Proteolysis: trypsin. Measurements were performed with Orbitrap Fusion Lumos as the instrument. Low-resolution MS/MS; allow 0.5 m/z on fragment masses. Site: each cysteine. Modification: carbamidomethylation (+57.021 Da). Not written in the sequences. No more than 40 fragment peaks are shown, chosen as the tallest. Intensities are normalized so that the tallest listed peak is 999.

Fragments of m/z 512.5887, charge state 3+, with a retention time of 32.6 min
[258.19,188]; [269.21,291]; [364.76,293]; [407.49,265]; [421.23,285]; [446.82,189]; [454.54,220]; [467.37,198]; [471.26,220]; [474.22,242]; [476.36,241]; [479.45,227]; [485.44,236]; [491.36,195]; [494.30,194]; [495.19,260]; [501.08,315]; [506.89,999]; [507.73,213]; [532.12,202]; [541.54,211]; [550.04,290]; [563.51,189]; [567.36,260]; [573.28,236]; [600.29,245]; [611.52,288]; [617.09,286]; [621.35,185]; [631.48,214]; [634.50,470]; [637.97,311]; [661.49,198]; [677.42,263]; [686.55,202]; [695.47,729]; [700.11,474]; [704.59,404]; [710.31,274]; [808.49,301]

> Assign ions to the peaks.
y4 = 567.36, y5 = 695.47, y6 = 808.49, y10++ = 634.50, y11++ = 700.11, b2 = 269.21, b4 = 471.26, b6++ = 364.76, b8++ = 485.44, b9++ = 550.04, b10++ = 631.48, y5-H2O = 677.42, b11-H2O++ = 686.55, b7++ or y3-NH3 = 421.23, precursor-H2O+++ = 506.89

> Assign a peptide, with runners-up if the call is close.
1) HMSDKEIQEYKK [confident]

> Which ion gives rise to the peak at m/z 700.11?
The peak at m/z 700.11 is y11++: the last 11 residues (MSDKEIQEYKK), charge 2+.

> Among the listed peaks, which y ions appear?
y4, y5, y6, y10 and y11.